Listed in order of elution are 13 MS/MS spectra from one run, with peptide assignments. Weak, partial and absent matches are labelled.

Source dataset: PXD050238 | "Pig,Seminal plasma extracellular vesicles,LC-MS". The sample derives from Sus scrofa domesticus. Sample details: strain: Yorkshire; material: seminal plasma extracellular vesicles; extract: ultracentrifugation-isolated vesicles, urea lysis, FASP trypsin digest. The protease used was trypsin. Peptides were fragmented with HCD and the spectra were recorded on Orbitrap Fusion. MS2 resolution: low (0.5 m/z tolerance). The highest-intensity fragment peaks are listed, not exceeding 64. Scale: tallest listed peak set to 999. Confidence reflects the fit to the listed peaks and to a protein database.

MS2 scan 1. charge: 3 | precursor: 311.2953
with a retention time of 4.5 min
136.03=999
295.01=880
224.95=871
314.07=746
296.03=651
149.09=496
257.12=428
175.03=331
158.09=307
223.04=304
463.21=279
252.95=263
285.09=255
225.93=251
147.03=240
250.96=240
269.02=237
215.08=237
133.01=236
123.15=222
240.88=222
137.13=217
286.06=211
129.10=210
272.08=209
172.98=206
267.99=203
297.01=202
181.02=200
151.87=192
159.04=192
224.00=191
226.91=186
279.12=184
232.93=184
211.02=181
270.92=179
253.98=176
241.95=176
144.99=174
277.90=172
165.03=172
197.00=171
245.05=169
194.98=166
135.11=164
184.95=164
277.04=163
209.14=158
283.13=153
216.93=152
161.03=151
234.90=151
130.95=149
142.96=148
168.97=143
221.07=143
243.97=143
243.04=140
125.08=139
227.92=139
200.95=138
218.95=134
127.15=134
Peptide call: unknown

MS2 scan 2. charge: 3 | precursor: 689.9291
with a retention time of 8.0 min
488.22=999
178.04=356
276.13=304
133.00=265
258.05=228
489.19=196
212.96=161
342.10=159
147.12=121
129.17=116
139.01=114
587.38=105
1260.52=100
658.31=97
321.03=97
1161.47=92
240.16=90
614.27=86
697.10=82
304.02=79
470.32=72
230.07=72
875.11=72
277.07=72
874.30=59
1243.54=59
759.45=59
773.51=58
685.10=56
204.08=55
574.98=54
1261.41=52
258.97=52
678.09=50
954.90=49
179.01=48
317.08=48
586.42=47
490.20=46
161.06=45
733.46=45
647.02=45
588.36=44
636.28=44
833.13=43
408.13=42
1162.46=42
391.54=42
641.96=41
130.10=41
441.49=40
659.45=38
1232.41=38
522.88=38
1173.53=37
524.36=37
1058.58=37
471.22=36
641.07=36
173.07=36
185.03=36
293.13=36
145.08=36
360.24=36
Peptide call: unassigned

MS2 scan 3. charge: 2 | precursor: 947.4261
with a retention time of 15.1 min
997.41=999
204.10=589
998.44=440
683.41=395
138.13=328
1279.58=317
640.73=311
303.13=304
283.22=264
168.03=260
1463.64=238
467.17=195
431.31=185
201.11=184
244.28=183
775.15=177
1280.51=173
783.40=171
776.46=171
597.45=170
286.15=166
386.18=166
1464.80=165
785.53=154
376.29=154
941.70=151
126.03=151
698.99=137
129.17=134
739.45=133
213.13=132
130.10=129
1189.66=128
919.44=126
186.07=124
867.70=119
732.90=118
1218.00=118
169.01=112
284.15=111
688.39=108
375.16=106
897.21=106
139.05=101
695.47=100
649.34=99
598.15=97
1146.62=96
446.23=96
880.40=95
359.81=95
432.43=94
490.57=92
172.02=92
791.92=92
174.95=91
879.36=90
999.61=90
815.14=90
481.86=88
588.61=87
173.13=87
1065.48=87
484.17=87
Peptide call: AEETPSPGQPGC(cam)PGPEQR (very likely, 90%)
Mods: carbamidomethylation on C12
Monoisotopic mass: 1892.8323 Da
Residues whose order the peaks leave open: A1-E2, E3-T4, P5-S6, P7-Q9, P10-C12, P13-E16, Q17-R18
Peak assignments:
997.41=999 <y9>
204.10=589 <unassigned>
998.44=440 <y9 M+1>
683.41=395 <y6>
138.13=328 <unassigned>
1279.58=317 <y12>
640.73=311 <y12^2>
303.13=304 <y2>
283.22=264 <unassigned>
168.03=260 <unassigned>
1463.64=238 <y14>
467.17=195 <unassigned>
431.31=185 <b4>
201.11=184 <b2>
244.28=183 <unassigned>
775.15=177 <unassigned>
1280.51=173 <y12 M+1>
783.40=171 <unassigned>
776.46=171 <unassigned>
597.45=170 <unassigned>
286.15=166 <y2-NH3>
386.18=166 <unassigned>
1464.80=165 <y14 M+1>
785.53=154 <unassigned>
376.29=154 <unassigned>
941.70=151 <unassigned>
126.03=151 <unassigned>
698.99=137 <unassigned>
129.17=134 <unassigned>
739.45=133 <unassigned>
213.13=132 <unassigned>
130.10=129 <unassigned>
1189.66=128 <unassigned>
919.44=126 <unassigned>
186.07=124 <unassigned>
867.70=119 <unassigned>
732.90=118 <unassigned>
1218.00=118 <unassigned>
169.01=112 <unassigned>
284.15=111 <unassigned>
688.39=108 <unassigned>
375.16=106 <unassigned>
897.21=106 <unassigned>
139.05=101 <unassigned>
695.47=100 <unassigned>
649.34=99 <unassigned>
598.15=97 <unassigned>
1146.62=96 <unassigned>
446.23=96 <unassigned>
880.40=95 <b9-NH3>
359.81=95 <unassigned>
432.43=94 <unassigned>
490.57=92 <unassigned>
172.02=92 <unassigned>
791.92=92 <unassigned>
174.95=91 <unassigned>
879.36=90 <b9-H2O>
999.61=90 <unassigned>
815.14=90 <unassigned>
481.86=88 <unassigned>
588.61=87 <unassigned>
173.13=87 <unassigned>
1065.48=87 <unassigned>
484.17=87 <unassigned>

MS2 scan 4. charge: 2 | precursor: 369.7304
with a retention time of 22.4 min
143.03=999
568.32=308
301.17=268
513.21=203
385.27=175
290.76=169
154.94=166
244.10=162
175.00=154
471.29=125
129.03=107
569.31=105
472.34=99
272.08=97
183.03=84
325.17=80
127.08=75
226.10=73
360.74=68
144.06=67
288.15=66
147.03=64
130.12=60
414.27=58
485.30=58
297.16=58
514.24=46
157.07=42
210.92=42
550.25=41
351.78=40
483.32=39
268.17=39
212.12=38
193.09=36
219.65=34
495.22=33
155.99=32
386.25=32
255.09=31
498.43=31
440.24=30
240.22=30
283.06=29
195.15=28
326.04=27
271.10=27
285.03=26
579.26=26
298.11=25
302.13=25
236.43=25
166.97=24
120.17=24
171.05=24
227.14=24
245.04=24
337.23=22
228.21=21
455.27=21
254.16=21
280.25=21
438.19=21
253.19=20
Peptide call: GLPGIPGK (long shot, 30%); or GIPGIPGK (long shot, 30%)
The sequence fits with Ile and with Leu.
Peak assignments, assuming the first:
143.03=999 <a2>
568.32=308 <y6>
301.17=268 <y3>
513.21=203 <unassigned>
385.27=175 <unassigned>
290.76=169 <unassigned>
154.94=166 <unassigned>
244.10=162 <unassigned>
175.00=154 <unassigned>
471.29=125 <y5>
129.03=107 <y1-H2O>
569.31=105 <y6 M+1>
472.34=99 <unassigned>
272.08=97 <unassigned>
183.03=84 <unassigned>
325.17=80 <b4>
127.08=75 <unassigned>
226.10=73 <unassigned>
360.74=68 <unassigned>
144.06=67 <unassigned>
288.15=66 <unassigned>
147.03=64 <y1>
130.12=60 <unassigned>
414.27=58 <y4>
485.30=58 <unassigned>
297.16=58 <unassigned>
514.24=46 <unassigned>
157.07=42 <unassigned>
210.92=42 <unassigned>
550.25=41 <unassigned>
351.78=40 <unassigned>
483.32=39 <unassigned>
268.17=39 <b3>
212.12=38 <unassigned>
193.09=36 <unassigned>
219.65=34 <unassigned>
495.22=33 <unassigned>
155.99=32 <unassigned>
386.25=32 <unassigned>
255.09=31 <unassigned>
498.43=31 <unassigned>
440.24=30 <unassigned>
240.22=30 <a3>
283.06=29 <unassigned>
195.15=28 <unassigned>
326.04=27 <unassigned>
271.10=27 <unassigned>
285.03=26 <unassigned>
579.26=26 <unassigned>
298.11=25 <unassigned>
302.13=25 <unassigned>
236.43=25 <unassigned>
166.97=24 <unassigned>
120.17=24 <unassigned>
171.05=24 <b2>
227.14=24 <unassigned>
245.04=24 <unassigned>
337.23=22 <unassigned>
228.21=21 <unassigned>
455.27=21 <unassigned>
254.16=21 <unassigned>
280.25=21 <unassigned>
438.19=21 <b5>
253.19=20 <unassigned>

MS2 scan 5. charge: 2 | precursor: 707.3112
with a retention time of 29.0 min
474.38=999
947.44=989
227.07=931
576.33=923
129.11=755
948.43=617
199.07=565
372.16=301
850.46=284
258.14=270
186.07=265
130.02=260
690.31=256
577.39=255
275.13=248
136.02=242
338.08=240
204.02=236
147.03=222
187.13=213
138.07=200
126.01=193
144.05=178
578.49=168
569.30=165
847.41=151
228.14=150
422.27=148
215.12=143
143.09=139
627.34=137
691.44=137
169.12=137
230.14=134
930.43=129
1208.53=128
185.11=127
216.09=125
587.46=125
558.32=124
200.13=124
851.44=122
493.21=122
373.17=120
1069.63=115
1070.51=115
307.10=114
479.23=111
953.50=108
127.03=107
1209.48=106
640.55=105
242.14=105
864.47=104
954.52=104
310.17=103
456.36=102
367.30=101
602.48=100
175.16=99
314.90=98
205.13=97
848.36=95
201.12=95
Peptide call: not identified

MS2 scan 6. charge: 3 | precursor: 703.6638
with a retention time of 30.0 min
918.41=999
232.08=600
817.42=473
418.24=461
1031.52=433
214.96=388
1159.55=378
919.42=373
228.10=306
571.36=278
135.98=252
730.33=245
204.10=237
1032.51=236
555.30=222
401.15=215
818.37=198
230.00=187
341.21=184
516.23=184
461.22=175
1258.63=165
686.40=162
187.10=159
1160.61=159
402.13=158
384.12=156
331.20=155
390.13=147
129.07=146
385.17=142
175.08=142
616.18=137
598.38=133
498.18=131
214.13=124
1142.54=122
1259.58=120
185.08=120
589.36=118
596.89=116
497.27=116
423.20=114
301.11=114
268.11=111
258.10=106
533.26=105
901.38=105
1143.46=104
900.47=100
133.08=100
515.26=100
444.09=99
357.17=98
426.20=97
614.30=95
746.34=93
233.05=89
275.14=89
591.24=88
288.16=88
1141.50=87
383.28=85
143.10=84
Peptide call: unassigned

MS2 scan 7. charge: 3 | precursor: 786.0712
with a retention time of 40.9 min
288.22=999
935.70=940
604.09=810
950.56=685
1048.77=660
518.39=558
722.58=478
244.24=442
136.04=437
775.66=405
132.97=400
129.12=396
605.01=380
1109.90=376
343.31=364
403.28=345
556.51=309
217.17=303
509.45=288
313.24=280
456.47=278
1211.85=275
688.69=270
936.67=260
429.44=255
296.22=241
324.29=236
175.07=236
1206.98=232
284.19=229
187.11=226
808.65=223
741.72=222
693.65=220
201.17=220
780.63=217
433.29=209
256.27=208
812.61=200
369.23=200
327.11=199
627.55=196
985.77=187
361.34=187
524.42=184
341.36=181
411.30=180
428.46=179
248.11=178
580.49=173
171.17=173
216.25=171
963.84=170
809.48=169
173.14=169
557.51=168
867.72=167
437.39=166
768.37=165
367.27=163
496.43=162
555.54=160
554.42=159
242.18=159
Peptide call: EGLSAPWGPAPSPPEAGGAAPSKPK (very likely, 90%)
Mods: none
Monoisotopic mass: 2355.1859 Da
Residues whose order the peaks leave open: E1-G2, L3-S4, A5-W7, G8-S12, P14-A16, G17-A19, P21-K23, P24-K25
Peak assignments:
288.22=999 <unassigned>
935.70=940 <unassigned>
604.09=810 <y13^2>
950.56=685 <unassigned>
1048.77=660 <unassigned>
518.39=558 <unassigned>
722.58=478 <unassigned>
244.24=442 <y2>
136.04=437 <unassigned>
775.66=405 <unassigned>
132.97=400 <unassigned>
129.12=396 <y1-H2O>
605.01=380 <unassigned>
1109.90=376 <y12>
343.31=364 <unassigned>
403.28=345 <y13^3>
556.51=309 <y5>
217.17=303 <unassigned>
509.45=288 <unassigned>
313.24=280 <unassigned>
456.47=278 <unassigned>
1211.85=275 <unassigned>
688.69=270 <unassigned>
936.67=260 <unassigned>
429.44=255 <unassigned>
296.22=241 <unassigned>
324.29=236 <unassigned>
175.07=236 <unassigned>
1206.98=232 <unassigned>
284.19=229 <unassigned>
187.11=226 <b2>
808.65=223 <y18^2>
741.72=222 <unassigned>
693.65=220 <unassigned>
201.17=220 <unassigned>
780.63=217 <unassigned>
433.29=209 <unassigned>
256.27=208 <unassigned>
812.61=200 <y9>
369.23=200 <b4-H2O>
327.11=199 <unassigned>
627.55=196 <y6>
985.77=187 <y21^2>
361.34=187 <unassigned>
524.42=184 <unassigned>
341.36=181 <unassigned>
411.30=180 <unassigned>
428.46=179 <unassigned>
248.11=178 <unassigned>
580.49=173 <unassigned>
171.17=173 <unassigned>
216.25=171 <unassigned>
963.84=170 <unassigned>
809.48=169 <unassigned>
173.14=169 <unassigned>
557.51=168 <unassigned>
867.72=167 <unassigned>
437.39=166 <unassigned>
768.37=165 <unassigned>
367.27=163 <unassigned>
496.43=162 <unassigned>
555.54=160 <y12^2 or b6>
554.42=159 <unassigned>
242.18=159 <unassigned>

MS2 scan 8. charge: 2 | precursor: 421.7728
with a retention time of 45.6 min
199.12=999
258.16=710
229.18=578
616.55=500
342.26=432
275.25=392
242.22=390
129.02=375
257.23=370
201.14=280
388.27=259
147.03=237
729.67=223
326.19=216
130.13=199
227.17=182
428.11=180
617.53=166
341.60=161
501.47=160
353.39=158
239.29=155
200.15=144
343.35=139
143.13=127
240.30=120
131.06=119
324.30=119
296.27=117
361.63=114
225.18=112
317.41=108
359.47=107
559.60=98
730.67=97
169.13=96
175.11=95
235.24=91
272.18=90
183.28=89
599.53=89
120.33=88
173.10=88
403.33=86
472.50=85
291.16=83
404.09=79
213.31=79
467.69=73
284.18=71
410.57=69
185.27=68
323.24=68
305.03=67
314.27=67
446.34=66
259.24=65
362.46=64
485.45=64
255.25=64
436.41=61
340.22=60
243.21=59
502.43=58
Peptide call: LLDLAAVK (toss-up, 60%); or IVELLQK (long shot, 30%)
More than one sequence is compatible with the scan.
Peak assignments, assuming the first:
199.12=999 <a2>
258.16=710 <unassigned>
229.18=578 <unassigned>
616.55=500 <y6>
342.26=432 <b3>
275.25=392 <unassigned>
242.22=390 <unassigned>
129.02=375 <y1-H2O>
257.23=370 <unassigned>
201.14=280 <unassigned>
388.27=259 <y4>
147.03=237 <y1>
729.67=223 <y7>
326.19=216 <unassigned>
130.13=199 <unassigned>
227.17=182 <b2>
428.11=180 <unassigned>
617.53=166 <y6 M+1>
341.60=161 <unassigned>
501.47=160 <y5>
353.39=158 <unassigned>
239.29=155 <unassigned>
200.15=144 <unassigned>
343.35=139 <unassigned>
143.13=127 <unassigned>
240.30=120 <unassigned>
131.06=119 <unassigned>
324.30=119 <b3-H2O>
296.27=117 <unassigned>
361.63=114 <unassigned>
225.18=112 <unassigned>
317.41=108 <y3>
359.47=107 <unassigned>
559.60=98 <unassigned>
730.67=97 <y7 M+1>
169.13=96 <unassigned>
175.11=95 <unassigned>
235.24=91 <unassigned>
272.18=90 <unassigned>
183.28=89 <unassigned>
599.53=89 <unassigned>
120.33=88 <unassigned>
173.10=88 <unassigned>
403.33=86 <unassigned>
472.50=85 <unassigned>
291.16=83 <unassigned>
404.09=79 <unassigned>
213.31=79 <unassigned>
467.69=73 <unassigned>
284.18=71 <unassigned>
410.57=69 <unassigned>
185.27=68 <unassigned>
323.24=68 <unassigned>
305.03=67 <unassigned>
314.27=67 <a3>
446.34=66 <unassigned>
259.24=65 <unassigned>
362.46=64 <unassigned>
485.45=64 <unassigned>
255.25=64 <unassigned>
436.41=61 <unassigned>
340.22=60 <unassigned>
243.21=59 <unassigned>
502.43=58 <y5 M+1>

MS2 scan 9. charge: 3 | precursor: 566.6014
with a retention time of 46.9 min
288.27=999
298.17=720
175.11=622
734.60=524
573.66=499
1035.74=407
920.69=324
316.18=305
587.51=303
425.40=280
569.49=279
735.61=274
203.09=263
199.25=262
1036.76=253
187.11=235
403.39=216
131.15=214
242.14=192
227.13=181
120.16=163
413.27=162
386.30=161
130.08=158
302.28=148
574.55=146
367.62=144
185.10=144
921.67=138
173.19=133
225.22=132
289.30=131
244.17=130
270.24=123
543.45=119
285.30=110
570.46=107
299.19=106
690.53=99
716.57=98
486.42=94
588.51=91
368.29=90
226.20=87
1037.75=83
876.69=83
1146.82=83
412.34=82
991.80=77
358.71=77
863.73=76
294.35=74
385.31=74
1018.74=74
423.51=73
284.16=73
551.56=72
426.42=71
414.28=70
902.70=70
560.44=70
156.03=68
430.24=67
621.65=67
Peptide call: unidentified

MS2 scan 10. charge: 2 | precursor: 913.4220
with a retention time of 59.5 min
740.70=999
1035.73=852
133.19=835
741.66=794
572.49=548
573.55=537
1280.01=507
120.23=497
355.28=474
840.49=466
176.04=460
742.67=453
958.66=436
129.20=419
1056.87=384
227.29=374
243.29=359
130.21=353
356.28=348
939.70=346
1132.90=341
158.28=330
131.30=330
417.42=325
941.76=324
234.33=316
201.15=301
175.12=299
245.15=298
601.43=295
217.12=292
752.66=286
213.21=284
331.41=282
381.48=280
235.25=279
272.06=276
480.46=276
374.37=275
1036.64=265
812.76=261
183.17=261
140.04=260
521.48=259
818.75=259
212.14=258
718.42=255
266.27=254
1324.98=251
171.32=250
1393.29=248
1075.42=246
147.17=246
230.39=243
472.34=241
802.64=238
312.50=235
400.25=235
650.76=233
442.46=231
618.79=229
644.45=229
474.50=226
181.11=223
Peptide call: FPEQC(cam)EPSVEELFSK (very likely, 85%)
Mods: carbamidomethylation on C5
Monoisotopic mass: 1824.8240 Da
Residues whose order the peaks leave open: F1-P2, Q4-E6, P7-F13
Peak assignments:
740.70=999 <unassigned>
1035.73=852 <y9>
133.19=835 <unassigned>
741.66=794 <unassigned>
572.49=548 <unassigned>
573.55=537 <unassigned>
1280.01=507 <unassigned>
120.23=497 <unassigned>
355.28=474 <unassigned>
840.49=466 <unassigned>
176.04=460 <unassigned>
742.67=453 <unassigned>
958.66=436 <unassigned>
129.20=419 <y1-H2O>
1056.87=384 <unassigned>
227.29=374 <unassigned>
243.29=359 <unassigned>
130.21=353 <unassigned>
356.28=348 <unassigned>
939.70=346 <unassigned>
1132.90=341 <unassigned>
158.28=330 <unassigned>
131.30=330 <unassigned>
417.42=325 <unassigned>
941.76=324 <unassigned>
234.33=316 <y2>
201.15=301 <unassigned>
175.12=299 <unassigned>
245.15=298 <b2>
601.43=295 <unassigned>
217.12=292 <a2 or y2-NH3>
752.66=286 <unassigned>
213.21=284 <unassigned>
331.41=282 <unassigned>
381.48=280 <unassigned>
235.25=279 <unassigned>
272.06=276 <unassigned>
480.46=276 <unassigned>
374.37=275 <b3>
1036.64=265 <y9 M+1>
812.76=261 <unassigned>
183.17=261 <unassigned>
140.04=260 <unassigned>
521.48=259 <unassigned>
818.75=259 <unassigned>
212.14=258 <unassigned>
718.42=255 <unassigned>
266.27=254 <unassigned>
1324.98=251 <unassigned>
171.32=250 <unassigned>
1393.29=248 <unassigned>
1075.42=246 <unassigned>
147.17=246 <y1>
230.39=243 <unassigned>
472.34=241 <unassigned>
802.64=238 <unassigned>
312.50=235 <unassigned>
400.25=235 <unassigned>
650.76=233 <unassigned>
442.46=231 <unassigned>
618.79=229 <unassigned>
644.45=229 <b5-H2O>
474.50=226 <unassigned>
181.11=223 <unassigned>

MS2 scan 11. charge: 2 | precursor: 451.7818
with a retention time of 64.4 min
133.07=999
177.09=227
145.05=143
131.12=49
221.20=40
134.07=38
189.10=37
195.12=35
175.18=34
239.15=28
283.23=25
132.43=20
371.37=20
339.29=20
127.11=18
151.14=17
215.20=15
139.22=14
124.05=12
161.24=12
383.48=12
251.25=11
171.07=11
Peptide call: no reliable match

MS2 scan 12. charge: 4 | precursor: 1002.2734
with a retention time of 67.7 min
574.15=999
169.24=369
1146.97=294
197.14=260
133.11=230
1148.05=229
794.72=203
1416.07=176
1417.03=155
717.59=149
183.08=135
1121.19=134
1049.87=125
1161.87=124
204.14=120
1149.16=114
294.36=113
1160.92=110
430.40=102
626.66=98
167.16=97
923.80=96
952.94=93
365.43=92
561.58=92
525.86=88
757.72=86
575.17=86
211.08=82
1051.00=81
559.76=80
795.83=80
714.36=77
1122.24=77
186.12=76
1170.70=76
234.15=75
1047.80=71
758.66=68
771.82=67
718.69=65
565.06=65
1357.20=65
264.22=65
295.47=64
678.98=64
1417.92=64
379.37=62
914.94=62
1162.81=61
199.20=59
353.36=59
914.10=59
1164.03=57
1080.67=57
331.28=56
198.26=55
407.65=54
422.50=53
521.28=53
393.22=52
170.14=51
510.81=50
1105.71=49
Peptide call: unknown

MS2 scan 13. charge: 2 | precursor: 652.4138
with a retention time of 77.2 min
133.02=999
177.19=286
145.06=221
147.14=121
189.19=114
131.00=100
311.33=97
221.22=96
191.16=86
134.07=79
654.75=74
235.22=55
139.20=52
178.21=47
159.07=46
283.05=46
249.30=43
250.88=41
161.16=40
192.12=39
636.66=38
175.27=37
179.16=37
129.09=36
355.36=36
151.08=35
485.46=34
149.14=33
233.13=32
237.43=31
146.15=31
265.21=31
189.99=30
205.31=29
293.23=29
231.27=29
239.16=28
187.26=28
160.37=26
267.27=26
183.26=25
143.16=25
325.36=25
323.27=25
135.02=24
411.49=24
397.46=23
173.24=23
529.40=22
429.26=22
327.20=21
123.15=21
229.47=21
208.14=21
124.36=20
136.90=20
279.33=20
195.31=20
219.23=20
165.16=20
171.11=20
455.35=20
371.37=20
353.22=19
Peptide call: none found